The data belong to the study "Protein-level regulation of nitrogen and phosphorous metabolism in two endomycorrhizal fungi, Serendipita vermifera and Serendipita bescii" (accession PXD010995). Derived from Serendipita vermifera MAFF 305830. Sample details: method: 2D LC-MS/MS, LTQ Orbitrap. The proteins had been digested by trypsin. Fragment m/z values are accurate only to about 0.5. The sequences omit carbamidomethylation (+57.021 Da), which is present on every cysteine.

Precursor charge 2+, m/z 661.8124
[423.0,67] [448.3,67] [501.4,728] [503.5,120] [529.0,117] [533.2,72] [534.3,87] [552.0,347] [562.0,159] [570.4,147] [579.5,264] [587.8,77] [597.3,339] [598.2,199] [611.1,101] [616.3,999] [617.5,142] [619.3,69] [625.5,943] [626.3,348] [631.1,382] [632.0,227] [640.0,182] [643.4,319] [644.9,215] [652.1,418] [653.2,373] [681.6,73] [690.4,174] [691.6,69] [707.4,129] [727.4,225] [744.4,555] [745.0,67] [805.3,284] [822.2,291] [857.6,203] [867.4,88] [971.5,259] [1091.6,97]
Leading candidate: GYMNLQDPTAGR
Match confidence: almost certain
Close rivals: none close
Modified residues: none | Monoisotopic mass: 1321.6085 Da | Matched intensity: 48% | Cleavages seen: 7 of 11 | Protein: L-dopachrome isomerase (M408DRAFT_332523, A0A0C2X0J3) | Location: 95-106 | Observed mass: 1321.610 Da
Peak assignments: 616.3 (y6), 501.4 (y5), 744.4 (y7), 552.0 (y10 2+), 822.2 (b7), 805.3 (b7-NH3), 579.5 (b5), 971.5 (y9), 727.4 (y7-NH3), 857.6 (y8), 690.4 (b6-NH3), 617.5 (y6 isotope), 707.4 (b6), 1091.6 (b10), 691.6 (b6-NH3 isotope), 448.3 (b4-H2O)